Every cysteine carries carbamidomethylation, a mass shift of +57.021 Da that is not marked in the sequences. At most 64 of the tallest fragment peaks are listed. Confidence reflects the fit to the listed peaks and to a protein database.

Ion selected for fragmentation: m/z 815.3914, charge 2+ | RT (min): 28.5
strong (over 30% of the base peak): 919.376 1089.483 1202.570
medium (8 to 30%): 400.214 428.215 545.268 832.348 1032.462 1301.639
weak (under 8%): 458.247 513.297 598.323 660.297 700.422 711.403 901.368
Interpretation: AGAEVIGISGDDSASH[+15.9949]K (prob. 0.70)
Precursor neutral mass: 1628.768 Da
Annotation: 545.27 [y5] | 660.30 [y6] | 832.35 [y8] | 919.38 [y9] | 1032.46 [y10] | 1089.48 [y11] | 1202.57 [y12] | 1301.64 [y13] | 428.22 [b5] | 598.32 [b7] | 711.40 [b8] | 901.37 [y9-H2O]

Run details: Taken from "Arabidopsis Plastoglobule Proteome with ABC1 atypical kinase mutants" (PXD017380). The biological source of the sample is Arabidopsis thaliana. Experimental condition: strain: Col-0; time: 2.5 weeks growth; medium: soil, 16 hour photoperiod. Protein cleavage by trypsin. Instrument of acquisition: Q Exactive.